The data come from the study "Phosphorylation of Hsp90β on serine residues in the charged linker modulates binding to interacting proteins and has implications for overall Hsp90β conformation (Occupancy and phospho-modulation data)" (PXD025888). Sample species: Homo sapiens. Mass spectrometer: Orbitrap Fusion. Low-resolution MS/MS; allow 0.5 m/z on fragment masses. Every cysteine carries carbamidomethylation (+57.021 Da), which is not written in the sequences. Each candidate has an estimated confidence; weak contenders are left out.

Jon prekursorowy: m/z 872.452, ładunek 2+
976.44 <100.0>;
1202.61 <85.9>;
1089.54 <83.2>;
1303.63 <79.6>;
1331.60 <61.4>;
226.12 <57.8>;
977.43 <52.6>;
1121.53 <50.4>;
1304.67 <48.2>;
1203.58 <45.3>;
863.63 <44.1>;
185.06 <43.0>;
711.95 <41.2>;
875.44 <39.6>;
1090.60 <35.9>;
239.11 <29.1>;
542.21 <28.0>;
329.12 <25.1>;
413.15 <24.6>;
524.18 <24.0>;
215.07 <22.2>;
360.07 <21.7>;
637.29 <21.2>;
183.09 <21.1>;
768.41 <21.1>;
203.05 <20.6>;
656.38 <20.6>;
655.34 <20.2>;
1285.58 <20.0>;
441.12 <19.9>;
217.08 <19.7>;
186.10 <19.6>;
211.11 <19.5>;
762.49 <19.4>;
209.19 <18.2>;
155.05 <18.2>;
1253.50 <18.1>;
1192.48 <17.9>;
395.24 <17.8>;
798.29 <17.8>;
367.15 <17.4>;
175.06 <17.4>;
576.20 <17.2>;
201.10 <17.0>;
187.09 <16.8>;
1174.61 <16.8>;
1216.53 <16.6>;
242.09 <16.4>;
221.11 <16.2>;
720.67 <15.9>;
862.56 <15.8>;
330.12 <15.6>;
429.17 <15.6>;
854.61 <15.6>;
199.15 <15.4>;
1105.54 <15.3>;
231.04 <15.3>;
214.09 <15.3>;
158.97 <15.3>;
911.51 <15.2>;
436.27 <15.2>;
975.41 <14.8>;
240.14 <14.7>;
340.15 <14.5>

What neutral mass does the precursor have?
Take the m/z, subtract 1.00728, multiply what remains by 2, and you get 1742.889 Da.

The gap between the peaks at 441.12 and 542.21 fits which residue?
They sit 101.09 apart, and that matches threonine (T) (residue mass 101.05).

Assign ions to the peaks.
185.06 → y1 +R(+10)
576.20 → y4 +EYV
875.44 → y7 +GLE
976.44 → y8 +T
1089.54 → y9 +I
1202.61 → y10 +L
1303.63 → y11 +T
203.05 → b2 +MA
441.12 → b4 +TH
542.21 → b5 +T
655.34 → b6 +L
768.41 → b7 +I
429.17 → y3-H2O
711.95 → y12-H2O++
524.18 → b5-H2O
637.29 → b6-H2O
175.06 → a2
413.15 → a4
863.63 → p-H2O++
977.43 → y8 iso1
1090.60 → y9 iso1
1203.58 → y10 iso1
1304.67 → y11 iso1

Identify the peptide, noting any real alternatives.
* MATHTLITGLEEYVR(+10)	confident, 99%